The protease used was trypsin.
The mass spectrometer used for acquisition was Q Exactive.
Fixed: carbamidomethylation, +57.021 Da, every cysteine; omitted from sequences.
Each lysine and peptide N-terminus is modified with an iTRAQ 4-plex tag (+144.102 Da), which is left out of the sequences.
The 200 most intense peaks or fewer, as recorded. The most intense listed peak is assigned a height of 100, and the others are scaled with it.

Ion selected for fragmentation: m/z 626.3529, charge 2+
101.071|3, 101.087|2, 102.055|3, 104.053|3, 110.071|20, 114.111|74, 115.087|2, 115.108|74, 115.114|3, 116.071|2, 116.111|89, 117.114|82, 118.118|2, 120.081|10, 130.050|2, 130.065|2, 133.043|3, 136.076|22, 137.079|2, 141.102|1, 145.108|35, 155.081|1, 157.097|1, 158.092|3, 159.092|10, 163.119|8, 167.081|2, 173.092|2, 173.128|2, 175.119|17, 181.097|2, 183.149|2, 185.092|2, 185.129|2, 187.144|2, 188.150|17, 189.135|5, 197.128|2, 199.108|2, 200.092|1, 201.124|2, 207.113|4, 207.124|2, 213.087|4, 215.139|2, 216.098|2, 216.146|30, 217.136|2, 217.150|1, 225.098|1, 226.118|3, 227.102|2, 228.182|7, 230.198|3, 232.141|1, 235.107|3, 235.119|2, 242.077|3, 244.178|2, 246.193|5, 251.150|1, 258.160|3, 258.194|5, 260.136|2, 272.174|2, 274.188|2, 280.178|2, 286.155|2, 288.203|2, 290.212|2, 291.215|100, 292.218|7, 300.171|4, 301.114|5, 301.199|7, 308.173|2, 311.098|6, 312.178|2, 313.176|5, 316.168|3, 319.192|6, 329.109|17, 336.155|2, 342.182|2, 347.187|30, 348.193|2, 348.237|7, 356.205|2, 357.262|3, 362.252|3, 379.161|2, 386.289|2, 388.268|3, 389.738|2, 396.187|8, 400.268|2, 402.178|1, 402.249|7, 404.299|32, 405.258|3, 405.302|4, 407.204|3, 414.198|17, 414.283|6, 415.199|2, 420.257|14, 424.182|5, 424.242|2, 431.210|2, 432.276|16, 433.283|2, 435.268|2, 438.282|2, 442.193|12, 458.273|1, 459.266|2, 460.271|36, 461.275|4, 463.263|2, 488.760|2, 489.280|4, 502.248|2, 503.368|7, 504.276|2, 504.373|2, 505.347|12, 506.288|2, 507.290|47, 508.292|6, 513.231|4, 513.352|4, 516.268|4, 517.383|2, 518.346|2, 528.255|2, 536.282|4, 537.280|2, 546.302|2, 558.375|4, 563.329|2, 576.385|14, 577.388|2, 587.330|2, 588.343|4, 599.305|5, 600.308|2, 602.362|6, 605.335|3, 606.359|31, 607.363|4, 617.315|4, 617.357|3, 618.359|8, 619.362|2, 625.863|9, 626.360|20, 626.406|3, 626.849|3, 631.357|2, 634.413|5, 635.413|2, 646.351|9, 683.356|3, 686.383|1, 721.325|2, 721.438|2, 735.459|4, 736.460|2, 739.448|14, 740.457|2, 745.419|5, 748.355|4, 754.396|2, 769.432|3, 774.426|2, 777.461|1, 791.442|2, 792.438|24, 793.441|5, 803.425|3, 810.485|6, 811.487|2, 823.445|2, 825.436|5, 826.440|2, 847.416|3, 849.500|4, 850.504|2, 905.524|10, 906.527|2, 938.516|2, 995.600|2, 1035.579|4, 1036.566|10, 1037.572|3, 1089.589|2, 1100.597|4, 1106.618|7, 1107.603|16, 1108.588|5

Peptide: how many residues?
8 amino acid residues.

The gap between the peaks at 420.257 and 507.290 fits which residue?
Gap 87.033: serine (S), residue mass 87.032.

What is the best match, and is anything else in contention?
AMLWVSEK
Confidence: almost certain
Not ruled out: n/a

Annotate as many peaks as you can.
ion	m/z
imm. E	102.06
imm. M	104.05
reporter ion	114.11
reporter ion	115.11
reporter ion	115.11
reporter ion	116.11
reporter ion	117.11
reporter ion isotope	118.12
intact tag	145.11
imm. W	159.09
a1+	188.15
b1+	216.15
b1+ isotope	217.15
int WV-CO	258.16
int LW-CO	272.17
y1-NH3+	274.19
int WV	286.16
y1+	291.22
y1+ isotope	292.22
int LW	300.17
a2+	319.19
b2+	347.19
b2+ isotope	348.19
y2-H2O+	402.25
y2+	420.26
int MLW	431.21
a3+	432.28
a3+ isotope	433.28
b3+	460.27
b3+ isotope	461.28
y3-H2O+	489.28
y3+	507.29
y3+ isotope	508.29
y4-H2O+	588.34
y4+	606.36
y4+ isotope	607.36
a4+	618.36
a4+ isotope	619.36
b4+	646.35
b5+	745.42
y5-H2O+	774.43
y5+	792.44
y5+ isotope	793.44
y6+	905.52
y6+ isotope	906.53
y7+	1036.57
y7+ isotope	1037.57

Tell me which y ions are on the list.
y1, y2, y3, y4, y5, y6 and y7.

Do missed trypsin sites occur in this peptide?
Missed sites: 0.

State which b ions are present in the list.
b1, b2, b3, b4 and b5.

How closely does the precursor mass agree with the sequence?
Taking 626.3541 as the calculated m/z, the error equals -1.9 ppm.